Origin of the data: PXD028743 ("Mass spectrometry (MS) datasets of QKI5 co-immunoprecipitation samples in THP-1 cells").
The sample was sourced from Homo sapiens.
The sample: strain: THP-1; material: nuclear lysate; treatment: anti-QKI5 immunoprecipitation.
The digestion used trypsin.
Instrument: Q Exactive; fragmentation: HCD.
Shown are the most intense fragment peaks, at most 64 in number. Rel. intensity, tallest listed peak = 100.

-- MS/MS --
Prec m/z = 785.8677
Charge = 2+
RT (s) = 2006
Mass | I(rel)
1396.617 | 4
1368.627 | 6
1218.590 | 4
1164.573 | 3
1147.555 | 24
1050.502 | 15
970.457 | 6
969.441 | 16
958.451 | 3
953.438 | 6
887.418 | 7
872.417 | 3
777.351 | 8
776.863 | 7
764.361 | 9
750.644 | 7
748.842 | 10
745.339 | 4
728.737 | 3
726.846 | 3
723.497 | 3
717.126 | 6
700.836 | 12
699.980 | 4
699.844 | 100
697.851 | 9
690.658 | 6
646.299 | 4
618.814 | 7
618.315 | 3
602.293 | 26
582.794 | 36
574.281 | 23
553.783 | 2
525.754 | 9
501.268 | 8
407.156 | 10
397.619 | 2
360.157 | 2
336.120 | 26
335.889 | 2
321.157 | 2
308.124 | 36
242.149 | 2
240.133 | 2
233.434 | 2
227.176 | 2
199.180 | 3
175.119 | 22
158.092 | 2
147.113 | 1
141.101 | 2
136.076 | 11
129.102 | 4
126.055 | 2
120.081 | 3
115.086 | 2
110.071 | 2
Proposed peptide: [Carbamidomethyl]-DYAPPPRDYTYR (uncertain) / D[Carbamidomethyl]YAPPPRDYTYR (outside chance)
The peaks do not settle the modification site.
Neutral mass: 1569.721 Da
What each peak is for the leading candidate:
175.119	y1
602.293	y4
1164.573	y9
582.794	y9++
618.315	y10++
699.844	y11++
336.120	b2
407.156	b3
969.441	b8
1396.617	b11
158.092	y1-NH3
321.157	y2-NH3
1050.502	y8-NH3
525.754	y8-NH3++
1147.555	y9-NH3
574.281	y9-NH3++
1218.590	y10-NH3
308.124	a2
1368.627	a11
776.863	p-H2O++
777.351	p-NH3++
136.076	imm Y